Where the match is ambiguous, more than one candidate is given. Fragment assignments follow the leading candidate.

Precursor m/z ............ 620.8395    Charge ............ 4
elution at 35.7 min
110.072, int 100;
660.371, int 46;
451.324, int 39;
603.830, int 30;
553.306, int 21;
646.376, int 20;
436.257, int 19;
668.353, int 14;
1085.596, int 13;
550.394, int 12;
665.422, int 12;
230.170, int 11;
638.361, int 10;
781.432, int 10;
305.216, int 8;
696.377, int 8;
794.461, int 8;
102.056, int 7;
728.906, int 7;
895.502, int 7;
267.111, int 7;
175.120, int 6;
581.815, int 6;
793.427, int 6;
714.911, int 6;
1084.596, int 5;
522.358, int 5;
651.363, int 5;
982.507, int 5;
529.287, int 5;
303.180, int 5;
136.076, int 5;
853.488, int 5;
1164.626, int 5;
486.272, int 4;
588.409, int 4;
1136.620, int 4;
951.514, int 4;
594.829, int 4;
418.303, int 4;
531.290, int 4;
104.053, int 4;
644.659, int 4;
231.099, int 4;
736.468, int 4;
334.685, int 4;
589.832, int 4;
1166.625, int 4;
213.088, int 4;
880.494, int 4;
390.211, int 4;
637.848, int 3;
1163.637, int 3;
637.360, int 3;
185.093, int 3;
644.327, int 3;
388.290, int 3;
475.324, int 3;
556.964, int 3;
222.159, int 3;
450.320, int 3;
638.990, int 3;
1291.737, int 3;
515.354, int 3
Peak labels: imm(H) (110.072) | b9++ (660.371) | y1+ (451.324) | b8++ (603.830) | b7++ (553.306) | y2+ (550.394) | y3+ (665.422) | whole tag (305.216) | y4+ (794.461) | imm(E) (102.056) | b10++ (728.906) | y5+ (895.502) | int(HE) (267.111) | b11++ (793.427) | b9-H2O++ (651.363) | b11+++ (529.287) | b10+++ (486.272) | b3+ (588.409) | b8-H2O++ (594.829) | b1+ (418.303) | imm(M) (104.053) | b14+++ isotope (644.659) | int(ET) (231.099) | int(ET-H2O) (213.088) | y8++ (637.848) | b14+++ (644.327) | b2+ (475.324)
Putative peptide: [+304.2071]-LGLMRDDTLHETEDVK[+304.2071]
Confidence: 99%
Chemical formula: C94[13C]14H180N24[15N]4O35S
Calculated monoisotopic mass: 2479.3238 Da
Error: +2.1 ppm
Share of listed intensity explained: 62%
Cleavages seen: 12 of 15
Protein: Cytochrome b-c1 complex subunit 7 (Uqcrb, Q9D855)
Species: Mus musculus
Stretches of unproven order: M4-D7
Probable second peptide in the scan: [+304.2071]-MPYTNAVIHEVQR/3 at m/z 621.34, with y1+ (175.120) | y2+ (303.180) | y4+ (531.290) | y5+ (668.353) | b3+ (696.377) | y6+ (781.432) | b6+ (982.507)

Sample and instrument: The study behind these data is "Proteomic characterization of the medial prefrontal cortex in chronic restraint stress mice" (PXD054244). Organism of origin: Mus musculus. Experimental condition: material: medial prefrontal cortex. The digest was prepared with trypsin. Acquisition was done on Orbitrap Fusion Lumos.